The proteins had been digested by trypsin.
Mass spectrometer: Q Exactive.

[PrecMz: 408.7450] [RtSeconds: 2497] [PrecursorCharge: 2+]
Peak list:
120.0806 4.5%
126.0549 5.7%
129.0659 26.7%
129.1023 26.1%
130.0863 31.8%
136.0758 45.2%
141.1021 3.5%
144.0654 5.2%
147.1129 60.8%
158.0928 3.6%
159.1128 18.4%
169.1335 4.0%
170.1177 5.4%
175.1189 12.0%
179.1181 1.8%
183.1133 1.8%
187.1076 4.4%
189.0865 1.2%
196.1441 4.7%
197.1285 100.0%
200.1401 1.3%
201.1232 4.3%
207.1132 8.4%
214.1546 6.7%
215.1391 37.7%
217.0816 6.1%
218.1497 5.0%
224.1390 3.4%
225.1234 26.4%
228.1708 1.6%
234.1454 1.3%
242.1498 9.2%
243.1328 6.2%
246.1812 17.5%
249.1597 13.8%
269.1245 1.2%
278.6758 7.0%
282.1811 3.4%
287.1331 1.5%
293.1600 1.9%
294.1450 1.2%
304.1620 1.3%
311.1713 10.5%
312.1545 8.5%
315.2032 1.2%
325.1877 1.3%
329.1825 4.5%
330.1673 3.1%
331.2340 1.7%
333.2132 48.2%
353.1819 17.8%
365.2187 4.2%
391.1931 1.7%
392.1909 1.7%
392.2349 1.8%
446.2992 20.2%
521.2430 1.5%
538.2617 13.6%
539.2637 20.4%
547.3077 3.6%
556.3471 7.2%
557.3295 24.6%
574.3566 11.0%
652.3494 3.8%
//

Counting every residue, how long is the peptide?
Length: 7 residues.

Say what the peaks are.
147.1129 = y1; 333.2132 = y3; 215.1391 = a2; 130.0863 = y1-NH3; 225.1234 = b2-H2O; 129.1023 = y1-H2O; 557.3295 = y5-NH3; 446.2992 = y4; 159.1128 = internal SV-CO; 353.1819 = b3-H2O; 246.1812 = y2; 574.3566 = y5; 311.1713 = internal QIS-H2O; 242.1498 = internal IQ; 556.3471 = y5-H2O; 278.6758 = y5-H2O 2+; 214.1546 = internal IQ-CO; 243.1328 = b2; 329.1825 = internal QIS; 187.1076 = internal SV; 201.1232 = internal IS; 183.1133 = internal IS-H2O; 228.1708 = y2-H2O; 315.2032 = y3-H2O

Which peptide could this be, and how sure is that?
EIQISVK (prob. 98%)

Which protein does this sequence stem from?
Outer membrane hemin-binding protein A (TDE_2056, Q73L10), residues 113 to 119.

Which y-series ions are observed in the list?
y1, y2, y3, y4 and y5.